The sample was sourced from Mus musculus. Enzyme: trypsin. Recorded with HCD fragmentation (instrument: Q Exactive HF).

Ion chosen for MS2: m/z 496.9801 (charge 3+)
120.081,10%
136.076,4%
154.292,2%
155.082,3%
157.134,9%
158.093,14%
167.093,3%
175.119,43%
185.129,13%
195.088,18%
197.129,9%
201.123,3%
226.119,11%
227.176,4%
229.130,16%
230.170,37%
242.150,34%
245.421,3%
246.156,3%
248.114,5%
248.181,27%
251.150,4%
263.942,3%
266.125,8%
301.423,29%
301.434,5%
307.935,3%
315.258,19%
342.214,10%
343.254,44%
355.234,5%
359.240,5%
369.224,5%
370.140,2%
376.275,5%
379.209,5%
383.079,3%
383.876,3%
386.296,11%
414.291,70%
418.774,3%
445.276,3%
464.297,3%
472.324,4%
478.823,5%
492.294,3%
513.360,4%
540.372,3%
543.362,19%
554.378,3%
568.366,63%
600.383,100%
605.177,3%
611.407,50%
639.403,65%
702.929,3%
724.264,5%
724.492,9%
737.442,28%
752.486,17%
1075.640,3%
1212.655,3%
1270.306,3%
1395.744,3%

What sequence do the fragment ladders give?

Converting the precursor at m/z 496.9801 (3+) to neutral mass gives 1487.918 Da.

The y ions, taken from the C-terminus, build up from water plus a proton (19.018):
y1 175.119: +156.101 = R
y2 246.156: +71.037 = A
y3 359.240: +113.084 = L/I
y4 472.324: +113.084 = L/I
y5 543.362: +71.038 = A
y6 600.383: +57.021 = G
y7 737.442: +137.059 = H
y 1075.640: +338.198 = unidentified residues
Between the last y ion and the whole peptide (MH+): 413.29 = tentatively A + L/I, after taking off the terminal +229.16, order unknown

The b series is read from the N-terminus and starts from a proton (1.007):
b1 343.254: +342.247 = L/I with the terminal +229.16
b2 414.291: +71.037 = A
b4 568.366: +154.075 = tentatively G + P, order unknown
b5 639.403: +71.037 = A
b6 752.486: +113.083 = L/I

That gives (+229.16)-LA<154.075>ALHGALLAR; these steps do not settle the rest. L stands for leucine or isoleucine, which have the same mass.

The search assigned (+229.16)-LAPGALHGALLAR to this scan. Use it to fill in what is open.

PG accounts for the 154.075 gap (calc. 154.074).
Peptide mass: 1487.914 Da (calculated).

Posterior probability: 99%
Peak assignments: 175.12 y1 +R, 246.16 y2 +A, 359.24 y3 +L, 472.32 y4 +L, 543.36 y5 +A, 600.38 y6 +G, 737.44 y7 +H, 369.22 y7²⁺, 1075.64 y11, 343.25 b1 +(+229.16)-L, 414.29 b2 +A, 568.37 b4 +PG, 639.40 b5 +A, 752.49 b6 +L, 445.28 b7²⁺ +H, 158.09 y1-NH3, 229.13 y2-NH3, 342.21 y3-NH3, 315.26 a1, 386.30 a2, 540.37 a4, 611.41 a5, 724.49 a6, 155.08 internal PG, 157.13 internal AL-CO, 167.09 internal HG-CO, 185.13 internal AL, 195.09 internal HG, 226.12 internal APG, 227.18 internal LL, 242.15 internal GAL, 251.15 internal LH, 266.13 internal HGA, 355.23 internal GALL, 379.21 internal GALH, 230.17 cleaved tag